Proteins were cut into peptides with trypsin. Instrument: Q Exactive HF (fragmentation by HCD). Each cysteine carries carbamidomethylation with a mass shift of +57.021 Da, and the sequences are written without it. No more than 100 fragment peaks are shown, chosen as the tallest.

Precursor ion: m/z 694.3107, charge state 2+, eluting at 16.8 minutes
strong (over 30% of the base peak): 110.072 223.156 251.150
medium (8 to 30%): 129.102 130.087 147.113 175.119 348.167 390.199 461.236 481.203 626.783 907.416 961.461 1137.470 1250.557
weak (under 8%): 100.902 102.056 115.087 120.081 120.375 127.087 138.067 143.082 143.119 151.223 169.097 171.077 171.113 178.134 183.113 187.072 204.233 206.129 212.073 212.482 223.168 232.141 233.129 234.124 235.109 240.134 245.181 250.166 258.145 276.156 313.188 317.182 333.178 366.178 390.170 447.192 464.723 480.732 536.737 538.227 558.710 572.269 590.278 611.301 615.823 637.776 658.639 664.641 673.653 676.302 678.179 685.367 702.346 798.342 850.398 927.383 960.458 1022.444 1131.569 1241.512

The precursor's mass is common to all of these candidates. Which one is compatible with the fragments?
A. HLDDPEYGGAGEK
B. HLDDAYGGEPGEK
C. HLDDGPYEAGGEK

(C)
b and y ions matched to peaks: 13 for A, 11 for B and 18 for C.

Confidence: 99%
Fragment matches: Imm-E = 102.056, Imm-H = 110.072, y1-18 = 129.102, y1-17 = 130.087, y1 = 147.113, int GE = 187.072, a2 = 223.156, b2 = 251.150, y2-18 = 258.145, y2 = 276.156, y3 = 333.178, b3-18 = 348.167, b3 = 366.178, y4 = 390.199, y5 = 461.236, b4 = 481.203, b5 = 538.227, y6-18 = 572.269, y6 = 590.278, b7 = 798.342, y8 = 850.398, y9 = 907.416, b8 = 927.383, y10 = 1022.444, y11 = 1137.470, b12 = 1241.512, y12 = 1250.557